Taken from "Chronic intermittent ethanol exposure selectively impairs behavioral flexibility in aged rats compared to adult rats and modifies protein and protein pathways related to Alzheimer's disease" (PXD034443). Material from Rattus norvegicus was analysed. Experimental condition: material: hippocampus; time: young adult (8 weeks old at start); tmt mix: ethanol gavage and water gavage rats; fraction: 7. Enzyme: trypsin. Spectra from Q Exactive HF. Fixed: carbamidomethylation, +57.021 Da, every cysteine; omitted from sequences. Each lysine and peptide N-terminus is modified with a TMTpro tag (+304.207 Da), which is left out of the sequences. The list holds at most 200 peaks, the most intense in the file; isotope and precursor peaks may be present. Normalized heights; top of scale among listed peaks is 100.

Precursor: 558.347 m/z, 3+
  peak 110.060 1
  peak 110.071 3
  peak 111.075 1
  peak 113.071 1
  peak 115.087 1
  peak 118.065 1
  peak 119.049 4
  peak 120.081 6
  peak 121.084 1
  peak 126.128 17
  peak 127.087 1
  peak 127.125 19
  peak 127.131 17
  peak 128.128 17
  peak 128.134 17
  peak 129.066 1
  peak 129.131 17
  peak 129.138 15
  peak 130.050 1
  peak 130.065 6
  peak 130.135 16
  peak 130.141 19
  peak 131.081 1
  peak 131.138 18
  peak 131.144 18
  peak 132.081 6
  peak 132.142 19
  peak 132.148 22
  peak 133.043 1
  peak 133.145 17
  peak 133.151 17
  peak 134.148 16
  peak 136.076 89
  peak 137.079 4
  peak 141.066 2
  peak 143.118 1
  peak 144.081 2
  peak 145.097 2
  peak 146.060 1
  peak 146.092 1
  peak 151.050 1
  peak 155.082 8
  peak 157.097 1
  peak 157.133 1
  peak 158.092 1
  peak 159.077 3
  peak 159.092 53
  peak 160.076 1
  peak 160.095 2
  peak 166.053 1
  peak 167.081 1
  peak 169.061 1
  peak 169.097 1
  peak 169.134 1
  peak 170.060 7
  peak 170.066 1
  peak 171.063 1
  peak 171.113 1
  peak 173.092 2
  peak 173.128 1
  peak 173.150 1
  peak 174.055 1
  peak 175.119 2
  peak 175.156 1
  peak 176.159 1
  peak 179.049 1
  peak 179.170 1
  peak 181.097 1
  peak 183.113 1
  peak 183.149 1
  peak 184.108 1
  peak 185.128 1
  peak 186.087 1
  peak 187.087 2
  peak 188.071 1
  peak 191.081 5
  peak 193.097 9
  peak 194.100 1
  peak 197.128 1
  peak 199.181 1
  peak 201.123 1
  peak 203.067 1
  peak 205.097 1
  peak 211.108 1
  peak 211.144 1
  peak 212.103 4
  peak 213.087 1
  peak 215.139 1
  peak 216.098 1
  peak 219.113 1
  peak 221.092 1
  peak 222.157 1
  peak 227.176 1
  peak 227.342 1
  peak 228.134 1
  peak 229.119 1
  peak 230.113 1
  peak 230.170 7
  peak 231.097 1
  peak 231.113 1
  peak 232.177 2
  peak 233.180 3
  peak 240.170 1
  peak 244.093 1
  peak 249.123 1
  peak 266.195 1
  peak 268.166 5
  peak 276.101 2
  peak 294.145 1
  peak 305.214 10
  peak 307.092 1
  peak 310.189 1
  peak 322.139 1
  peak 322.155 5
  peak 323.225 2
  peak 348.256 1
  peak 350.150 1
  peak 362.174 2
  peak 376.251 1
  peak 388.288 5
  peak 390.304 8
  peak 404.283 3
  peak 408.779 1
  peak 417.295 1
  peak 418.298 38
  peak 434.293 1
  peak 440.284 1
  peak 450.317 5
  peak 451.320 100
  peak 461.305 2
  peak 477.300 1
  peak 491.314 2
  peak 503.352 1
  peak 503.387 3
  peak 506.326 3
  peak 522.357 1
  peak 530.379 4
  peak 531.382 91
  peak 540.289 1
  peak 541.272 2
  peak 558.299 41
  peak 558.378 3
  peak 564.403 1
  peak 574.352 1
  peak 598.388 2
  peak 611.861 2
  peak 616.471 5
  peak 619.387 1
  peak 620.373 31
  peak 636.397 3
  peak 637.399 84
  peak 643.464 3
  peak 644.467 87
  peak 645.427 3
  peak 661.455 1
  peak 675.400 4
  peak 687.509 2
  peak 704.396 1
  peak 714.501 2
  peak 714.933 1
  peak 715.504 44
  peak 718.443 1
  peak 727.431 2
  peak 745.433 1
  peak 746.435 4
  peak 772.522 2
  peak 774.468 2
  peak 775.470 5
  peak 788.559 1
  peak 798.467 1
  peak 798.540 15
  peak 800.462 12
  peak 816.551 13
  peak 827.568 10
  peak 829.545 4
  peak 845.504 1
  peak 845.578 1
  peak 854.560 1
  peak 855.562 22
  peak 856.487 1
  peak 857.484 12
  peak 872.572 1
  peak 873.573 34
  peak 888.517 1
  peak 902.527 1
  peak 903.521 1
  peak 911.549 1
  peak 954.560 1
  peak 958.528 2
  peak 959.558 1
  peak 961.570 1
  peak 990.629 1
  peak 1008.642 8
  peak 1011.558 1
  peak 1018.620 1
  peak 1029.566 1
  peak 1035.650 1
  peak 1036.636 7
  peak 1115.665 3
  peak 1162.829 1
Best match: LLLATGYWK
ID confidence: confident
Modifications: only the fixed ones | Bonds covered: 8 of 8 | Source protein: Tubulin--tyrosine ligase (Ttl, Q9QXJ0) | Species: Rattus norvegicus | Observed mass: 1672.019 Da | Residues the ladder does not order: none
Annotation: 126.128 (reporter), 127.125 (reporter), 127.131 (reporter), 128.128 (reporter), 128.134 (reporter), 129.131 (reporter), 129.138 (reporter), 130.135 (reporter), 130.141 (reporter), 131.081 (internal TG-CO), 131.138 (reporter), 131.144 (reporter), 132.142 (reporter), 132.148 (reporter), 133.145 (reporter), 133.151 (reporter), 134.148 (reporter), 136.076 (immonium Y), 137.079 (immonium Y iso1), 141.066 (internal TG-H2O), 145.097 (internal AT-CO), 155.082 (internal AT-H2O), 157.133 (internal LA-CO), 159.077 (internal TG), 159.092 (immonium W), 160.095 (immonium W iso1), 173.092 (internal AT), 185.128 (internal LA), 193.097 (internal GY-CO), 194.100 (internal GY-CO iso1), 199.181 (internal LL-CO), 212.103 (internal ATG-H2O), 221.092 (internal GY), 227.176 (internal LL), 230.113 (internal ATG), 305.214 (whole tag), 322.139 (internal TGY), 322.155 (internal YW-CO), 350.150 (internal YW), 390.304 (a1), 418.298 (b1), 434.293 (y1-NH3), 451.320 (y1), 503.387 (a2), 531.382 (b2), 616.471 (a3), 619.387 (y2-H2O), 620.373 (y2-NH3), 637.399 (y2), 644.467 (b3), 687.509 (a4), 715.504 (b4), 788.559 (a5), 798.540 (b5-H2O), 800.462 (y3), 816.551 (b5), 845.578 (a6), 855.562 (b6-H2O), 857.484 (y4), 873.573 (b6), 958.528 (y5), 1008.642 (a7), 1011.558 (y6-H2O), 1018.620 (b7-H2O), 1029.566 (y6), 1036.636 (b7)